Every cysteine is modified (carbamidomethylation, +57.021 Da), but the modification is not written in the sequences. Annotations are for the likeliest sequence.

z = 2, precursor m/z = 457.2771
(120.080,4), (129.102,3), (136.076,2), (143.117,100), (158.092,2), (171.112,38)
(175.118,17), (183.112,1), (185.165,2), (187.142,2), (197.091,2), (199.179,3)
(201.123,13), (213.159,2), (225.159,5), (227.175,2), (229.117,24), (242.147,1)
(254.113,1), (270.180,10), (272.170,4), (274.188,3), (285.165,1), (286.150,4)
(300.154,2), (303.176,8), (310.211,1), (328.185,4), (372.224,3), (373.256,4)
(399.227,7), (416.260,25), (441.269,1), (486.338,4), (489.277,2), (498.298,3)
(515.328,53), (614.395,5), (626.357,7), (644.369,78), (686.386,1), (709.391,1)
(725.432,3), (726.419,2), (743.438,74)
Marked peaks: 175.12 is y1 +R | 303.18 is y2 +Q | 416.26 is y3 +L | 515.33 is y4 +V | 644.37 is y5 +E | 743.44 is y6 +V | 372.22 is y6 2+ | 171.11 is b2 +GI | 270.18 is b3 +V | 158.09 is y1-NH3 | 285.17 is y2-H2O | 286.15 is y2-NH3 | 626.36 is y5-H2O | 725.43 is y6-H2O | 143.12 is a2 | 185.17 is internal IV-CO | 201.12 is internal VE-CO | 213.16 is internal IV | 229.12 is internal VE | 242.15 is internal LQ | 328.19 is internal VEV | 441.27 is internal IVEV
Leading candidate: GIVEVLQR, probability 99%
Precursor mass error: +0.4 ppm
Matched intensity: 88%
Bonds covered: 6 of 7
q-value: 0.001
Protein: UNC-45 (unc-45, G5EG62)
Protein's organism: Caenorhabditis elegans

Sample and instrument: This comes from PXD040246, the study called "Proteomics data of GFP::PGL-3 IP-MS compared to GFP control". The sample under study is from Caenorhabditis elegans. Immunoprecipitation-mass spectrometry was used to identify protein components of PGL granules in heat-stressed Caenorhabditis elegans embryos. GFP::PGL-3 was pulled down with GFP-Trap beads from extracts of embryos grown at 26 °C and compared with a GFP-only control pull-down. Recorded for this sample: material: embryos; treatment: heat stress (26 °C); extract: GFP-Trap immunoprecipitation. The peptides result from digestion with trypsin. Instrument and fragmentation method: Orbitrap Exploris 480, HCD.